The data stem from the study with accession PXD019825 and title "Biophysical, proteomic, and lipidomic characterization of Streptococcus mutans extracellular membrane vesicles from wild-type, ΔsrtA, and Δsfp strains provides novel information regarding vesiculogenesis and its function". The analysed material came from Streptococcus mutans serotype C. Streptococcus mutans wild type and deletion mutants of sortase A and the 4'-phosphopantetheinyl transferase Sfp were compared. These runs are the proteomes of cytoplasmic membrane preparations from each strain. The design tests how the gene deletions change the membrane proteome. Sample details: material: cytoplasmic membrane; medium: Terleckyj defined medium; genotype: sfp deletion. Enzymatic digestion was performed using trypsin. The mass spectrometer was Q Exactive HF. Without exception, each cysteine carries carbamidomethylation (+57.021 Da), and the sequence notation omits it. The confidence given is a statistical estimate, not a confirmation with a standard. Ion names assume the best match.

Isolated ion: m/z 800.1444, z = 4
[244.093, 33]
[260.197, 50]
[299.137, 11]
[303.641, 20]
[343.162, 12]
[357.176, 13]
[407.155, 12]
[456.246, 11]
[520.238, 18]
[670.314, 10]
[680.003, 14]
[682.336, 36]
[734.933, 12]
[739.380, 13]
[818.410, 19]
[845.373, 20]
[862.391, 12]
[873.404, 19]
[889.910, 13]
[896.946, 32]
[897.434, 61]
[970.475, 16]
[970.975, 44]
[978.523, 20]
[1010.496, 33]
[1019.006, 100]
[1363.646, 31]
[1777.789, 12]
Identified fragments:
- 260.197: y2
- 682.336: y6
- 1363.646: y12
- 896.946: y17^2
- 970.475: y18^2
- 1019.006: y19^2
- 244.093: b2
- 343.162: b3
- 456.246: b4
- 862.391: b7
- 1010.496: y19-NH3^2
- 845.373: b7-NH3
- 357.176: internal NEL
- 407.155: internal YNE
- 520.238: internal IYNE
Ranking: {"QDVIYNELWPFGTSALGNRPQESYGDLK": "strong"}
Mods: none; Calculated monoisotopic mass: 3196.5465 Da; Mass error: +0.6 ppm; Bond coverage: 10 of 27; Protein: Dextranase (dexA, Q54443); Residues: 447-474; Residues whose order the peaks leave open: Q1-D2, Y5-E7, L8-W9, G12-L16, G17-E22, S23-D26, L27-K28